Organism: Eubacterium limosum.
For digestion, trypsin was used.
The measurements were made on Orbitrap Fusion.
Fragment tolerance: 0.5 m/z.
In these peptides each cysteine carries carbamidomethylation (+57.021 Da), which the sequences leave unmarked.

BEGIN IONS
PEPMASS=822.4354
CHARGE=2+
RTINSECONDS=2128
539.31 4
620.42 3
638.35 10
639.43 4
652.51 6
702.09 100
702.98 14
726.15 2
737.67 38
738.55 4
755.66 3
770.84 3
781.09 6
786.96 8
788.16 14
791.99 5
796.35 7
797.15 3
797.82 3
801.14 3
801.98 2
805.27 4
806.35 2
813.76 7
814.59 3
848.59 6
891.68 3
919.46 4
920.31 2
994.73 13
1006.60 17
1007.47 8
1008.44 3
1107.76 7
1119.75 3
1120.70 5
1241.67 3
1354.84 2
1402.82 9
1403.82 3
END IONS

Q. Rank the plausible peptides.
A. AVAPWLSADLDTLSGK
Assignment confidence: 0.99
Alternative assignments: none close

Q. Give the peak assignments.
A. 848.59 = y8, 919.46 = y9 +A, 1119.75 = y11 +LS, 1402.82 = y13 +PW, 702.09 = y13++, 737.67 = y14++ +A, 786.96 = y15++ +V, 638.35 = b6, 796.35 = b8 +SA, 1006.60 = y10 or b10-H2O, 639.43 = b6 13C, 920.31 = y9 13C, 1403.82 = y13 13C

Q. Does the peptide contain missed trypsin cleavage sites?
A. No missed cleavages.

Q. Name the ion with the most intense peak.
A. Assignment for m/z 702.09: y13++, i.e. the last 13 residues (PWLSADLDTLSGK), charge 2+.

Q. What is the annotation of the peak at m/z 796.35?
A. Peak at m/z 796.35, assigned b8: the first 8 residues (AVAPWLSA), charge 1+.